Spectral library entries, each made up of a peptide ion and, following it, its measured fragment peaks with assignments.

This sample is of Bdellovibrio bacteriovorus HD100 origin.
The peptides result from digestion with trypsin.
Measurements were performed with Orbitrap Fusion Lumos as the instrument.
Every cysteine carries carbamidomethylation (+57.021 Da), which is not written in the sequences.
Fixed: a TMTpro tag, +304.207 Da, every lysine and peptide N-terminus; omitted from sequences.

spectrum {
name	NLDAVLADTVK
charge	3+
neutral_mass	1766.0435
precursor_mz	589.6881
mz  Height  Ion
157.133  4  internal-LA-CO
185.128  4  internal-LA
217.081  3  internal-DT
226.813  15
226.829  21
230.170  5
270.107  4
270.145  2
300.155  8  internal-LDA
305.215  4  tag ion
324.188  10
341.180  3
359.706  9
383.191  2
386.237  4
388.288  2
395.242  2
409.240  11
419.256  9  b1
420.245  1
439.772  2
450.316  5
451.319  77  y1
465.780  3
477.050  2
532.339  8  b2
549.387  2
550.387  29  y2
573.837  2
646.360  2
647.367  37  b3
651.434  13  y3
661.385  2
663.855  1
690.406  7  a4
701.376  2  b4-NH3
711.736  2
717.404  6
718.404  100  b4
745.391  2
748.450  4  y4-H2O
766.459  16  y4
789.478  6  a5
816.473  4
817.472  90  b5
837.493  9  y5
900.198  1
912.214  1
930.560  9  b6
950.586  2  y6
1199.666  2  b9-H2O
1690.481  2
1763.179  2
}
Estimated confidence: 99%

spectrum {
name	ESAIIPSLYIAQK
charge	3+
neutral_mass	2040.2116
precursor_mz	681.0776
mz  Height  Ion
136.075  9  immonium Y
167.081  9  internal-PS-H2O
185.092  7  internal-PS
226.812  2
226.828  6
230.170  2
249.159  6  internal-LY-CO
270.181  4
277.154  3  internal-LY
280.165  19  internal-IPS-H2O
281.187  3
281.679  4  y2-NH3++
298.175  13  internal-IPS
305.214  3  tag ion
325.711  1  y3++
348.191  1  internal-YIA
353.208  5
388.287  3
409.750  11
433.244  9
434.256  4  b1
443.227  2
450.316  2
451.319  35  y1
458.276  4
461.238  7  internal-PSLY
492.787  3
521.288  3  b2
549.330  3
561.366  3  y2-H2O
562.352  11  y2-NH3
564.330  3  a3
574.319  3  b3-H2O
579.377  29  y2
592.325  29  b3
615.377  2
633.388  4  y3-NH3
645.359  2  internal-PSLYIA
649.415  4
650.415  53  y3
677.415  5  a4
703.447  1
704.407  5
705.409  83  b4
746.472  2  y4-NH3
763.498  16  y4
790.499  3  a5
817.490  4
818.493  100  b5
926.562  8  y5
984.568  11  b7-H2O
1002.576  8  b7
1097.649  3  b8-H2O
1115.661  6  b8
1223.731  3  y8
1278.729  2  b9
}
Estimated confidence: 99%

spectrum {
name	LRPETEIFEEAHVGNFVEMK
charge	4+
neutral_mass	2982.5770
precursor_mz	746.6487
mz  Height  Ion
110.071  59  immonium H
209.102  8  internal-AH
220.102  8
226.812  64
226.828  100
281.071  7
305.213  11  tag ion
344.047  7
344.400  6
388.287  10
412.227  20
434.259  8
448.248  13
451.318  40  y1
473.077  9
477.104  9
479.495  7
515.790  13  b6++
538.296  8
557.378  8  b2-NH3
572.335  13  b7++
576.977  23
582.358  23  y2
586.310  17  b12+++
586.642  42
610.336  15
634.371  18
638.340  13  b14+++
638.673  17  b14+++ iso1
645.870  11  b8++
667.356  9
676.354  27  b15+++
677.014  17
693.393  11  y3-H2O
710.389  36  b9++
725.379  24  b16+++
774.911  66  b10++
801.415  12  b18+++
810.425  80  b11++
823.453  13
824.450  17
832.486  15
879.467  8
894.485  11
943.825  9
968.615  8
1039.082  10
1045.596  24
1128.603  23  y7
1156.089  11
1431.053  8
1608.415  8
1619.869  10  b11
1620.854  13
1717.386  8
1776.418  9
2981.604  32
}
Estimated confidence: 99%

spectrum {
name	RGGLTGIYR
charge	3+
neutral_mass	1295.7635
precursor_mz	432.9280
mz  Height  Ion
175.119  42  y1
206.093  6
208.953  8
210.950  19
226.820  100
230.171  8
231.161  6  b1++
241.082  9
255.938  6
279.519  6
288.202  8
305.215  21  tag ion
321.156  32  y2-NH3
338.182  12  y2
344.977  22
346.975  18
361.028  19
362.027  9
363.023  35
390.306  15
392.247  12
415.037  21
418.301  30
423.759  37  b6++
451.322  44
466.303  48
475.286  9
480.301  18  b7++
493.294  27
508.288  37  y4
519.346  30
558.332  41  b3-NH3
568.326  44
570.330  50
571.331  57
606.381  20
609.333  41  y5
651.403  14
671.416  10  b4-NH3
691.397  13
735.421  12
745.400  8
801.465  7
836.463  56  y8
846.520  8
867.143  6
931.599  9
959.607  7
975.525  8
1042.597  6
}
Estimated confidence: 99%

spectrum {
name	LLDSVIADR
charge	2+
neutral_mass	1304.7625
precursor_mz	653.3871
mz  Height  Ion
175.119  62  y1
201.123  2
226.816  24
226.832  7
228.134  2
230.169  14
233.181  4
235.074  2
273.119  8  y2-NH3
289.171  2
290.145  5  y2
300.155  4  internal-IAD
300.192  3  internal-SVI
305.213  13  tag ion
323.223  4
344.155  12  y3-NH3
359.028  3
361.182  6  y3
376.288  2
388.286  3
390.303  10  a1
404.284  9
407.752  2
415.217  3  internal-LDSV
418.298  25  b1
419.256  6
451.319  31
457.240  5  y4-NH3
474.267  6  y4
503.351  11
528.306  2
531.382  10  b2
538.297  2
550.385  2
564.405  12
573.334  4  y5
616.435  8
642.356  6  y6-H2O
644.381  6  prec-H2O++
646.410  32  b3
660.366  100  y6
687.469  5
712.435  2
715.428  11  b4-H2O
733.368  2
733.441  28  b4
734.460  3
745.388  3
758.366  2  y7-NH3
759.469  2
775.391  11  y7
786.504  2
802.497  22
814.499  7  b5-H2O
832.509  30  b5
861.457  2
888.476  20  y8
915.582  4
917.595  3  a6
945.592  17  b6
970.522  4
973.543  2
974.540  3
975.534  3
976.539  3
1001.567  10
1016.630  4  b7
1030.625  2
1058.583  2
1073.599  6
1076.601  12
1131.650  20  b8
1133.622  11
1144.631  87
1146.632  61
1148.645  62
1149.648  76
1150.649  78
}
Estimated confidence: 99%